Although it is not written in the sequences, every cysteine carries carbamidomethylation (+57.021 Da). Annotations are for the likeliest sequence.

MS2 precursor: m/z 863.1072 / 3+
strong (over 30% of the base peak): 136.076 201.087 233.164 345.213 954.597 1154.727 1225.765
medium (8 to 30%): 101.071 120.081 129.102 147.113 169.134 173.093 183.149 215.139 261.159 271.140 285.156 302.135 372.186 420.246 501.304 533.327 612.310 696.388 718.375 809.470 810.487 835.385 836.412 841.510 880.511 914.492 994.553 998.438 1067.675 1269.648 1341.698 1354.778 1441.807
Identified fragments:
mz,ion
147.113,y1
420.246,y4
533.327,y5
696.388,y6
809.470,y7
880.511,y8
994.553,y9
261.159,b2
718.375,b6
914.492,b8
129.102,y1-H2O
233.164,a2
120.081,immonium F
136.076,immonium Y
Leading candidate: IFLETNPVLYENCNALYLSSVK
How sure: probable, 90%
Other candidates: none in contention
PTMs: only the fixed ones; Molecular formula: C118H183N27O36S; Explained intensity: 33%; Bonds covered: 10 of 21; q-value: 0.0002; Observed mass: 2586.300 Da; Order not fixed by the main ion series: I1-F2, L3-N6, P7-V8, L9-C13, S19-V21

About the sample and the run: Protease for the digest: trypsin. These are HCD spectra.